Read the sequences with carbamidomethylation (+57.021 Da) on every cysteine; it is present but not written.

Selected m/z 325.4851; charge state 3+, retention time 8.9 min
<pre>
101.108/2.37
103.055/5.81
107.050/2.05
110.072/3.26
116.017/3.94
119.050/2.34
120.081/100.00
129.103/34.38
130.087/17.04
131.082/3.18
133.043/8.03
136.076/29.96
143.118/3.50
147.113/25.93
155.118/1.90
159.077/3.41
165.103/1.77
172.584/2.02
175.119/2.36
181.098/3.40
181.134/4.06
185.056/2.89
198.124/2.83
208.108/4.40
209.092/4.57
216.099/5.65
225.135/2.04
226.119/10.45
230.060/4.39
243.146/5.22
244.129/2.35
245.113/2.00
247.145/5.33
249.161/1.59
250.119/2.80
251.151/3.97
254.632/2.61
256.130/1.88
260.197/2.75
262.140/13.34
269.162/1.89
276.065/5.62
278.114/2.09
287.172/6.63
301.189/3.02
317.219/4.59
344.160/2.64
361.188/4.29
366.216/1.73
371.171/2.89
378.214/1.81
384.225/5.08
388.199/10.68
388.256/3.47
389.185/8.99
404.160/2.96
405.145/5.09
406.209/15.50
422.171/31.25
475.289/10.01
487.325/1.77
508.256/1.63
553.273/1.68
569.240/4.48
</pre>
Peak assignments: 147.11 y1 +K; 262.14 y2 +D; 422.17 y3 +C; 569.24 y4 +F; 243.15 b2 +KN; 406.21 b3 +Y; 553.27 b4 +F; 129.10 y1-H2O; 130.09 y1-NH3; 244.13 y2-H2O; 245.11 y2-NH3; 404.16 y3-H2O; 405.15 y3-NH3; 225.14 b2-H2O; 226.12 b2-NH3; 388.20 b3-H2O; 389.19 b3-NH3; 101.11 a1; 378.21 a3; 250.12 internal NY-CO; 276.07 internal CD; 278.11 internal NY; 120.08 imm. F; 133.04 imm. C(cam); 136.08 imm. Y
First choice: KNYFCDK
Posterior probability: 0.99
Mods: only the fixed ones; Calculated mass: 973.4328 Da; Explained intensity: 72%; Cleavages seen: 5 of 6; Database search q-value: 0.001; Species: Plasmodium falciparum; Precursor neutral mass: 973.433 Da

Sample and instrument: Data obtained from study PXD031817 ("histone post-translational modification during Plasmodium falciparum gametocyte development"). Organism of origin: Plasmodium falciparum 3D7. Conditions of this sample: strain: 3D7; material: gametocytes; extract: acid-extracted histones, in-gel digest. The enzyme used for digestion was trypsin. Data were collected on Q Exactive Plus.